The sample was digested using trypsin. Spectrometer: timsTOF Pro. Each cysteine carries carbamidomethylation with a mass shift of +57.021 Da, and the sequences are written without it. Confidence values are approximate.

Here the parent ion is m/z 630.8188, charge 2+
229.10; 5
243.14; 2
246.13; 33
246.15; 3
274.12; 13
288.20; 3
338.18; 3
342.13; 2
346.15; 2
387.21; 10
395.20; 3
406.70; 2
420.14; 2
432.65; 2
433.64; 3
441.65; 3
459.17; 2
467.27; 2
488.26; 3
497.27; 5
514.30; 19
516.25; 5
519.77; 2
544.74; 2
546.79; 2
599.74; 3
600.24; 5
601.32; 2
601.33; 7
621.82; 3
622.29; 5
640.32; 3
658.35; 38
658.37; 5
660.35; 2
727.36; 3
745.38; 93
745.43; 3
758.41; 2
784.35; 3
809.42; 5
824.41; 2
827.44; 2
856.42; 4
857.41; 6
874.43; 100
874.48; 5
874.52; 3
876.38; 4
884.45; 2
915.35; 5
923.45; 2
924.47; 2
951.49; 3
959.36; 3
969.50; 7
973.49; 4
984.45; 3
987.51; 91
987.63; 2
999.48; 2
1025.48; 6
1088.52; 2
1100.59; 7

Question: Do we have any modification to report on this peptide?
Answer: No modification to report.

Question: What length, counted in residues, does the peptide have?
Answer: The peptide has 11 residues.

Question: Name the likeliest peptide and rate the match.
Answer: CLLESGSPELR
Posterior probability: 99%
Competing matches: none close

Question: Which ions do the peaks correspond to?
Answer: 243.14 int LE; 246.13 a2; 274.12 b2; 288.20 y2; 387.21 b3; 488.26 a4; 497.27 y4-NH3; 514.30 y4; 516.25 b4; 601.33 y5; 658.35 y6; 745.38 y7; 856.42 y8-H2O; 874.43 y8; 969.50 y9-H2O; 987.51 y9; 1100.59 y10

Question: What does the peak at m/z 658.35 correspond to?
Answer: That's y6 at m/z 658.35, in other words the last 6 residues (GSPELR), charge 1+.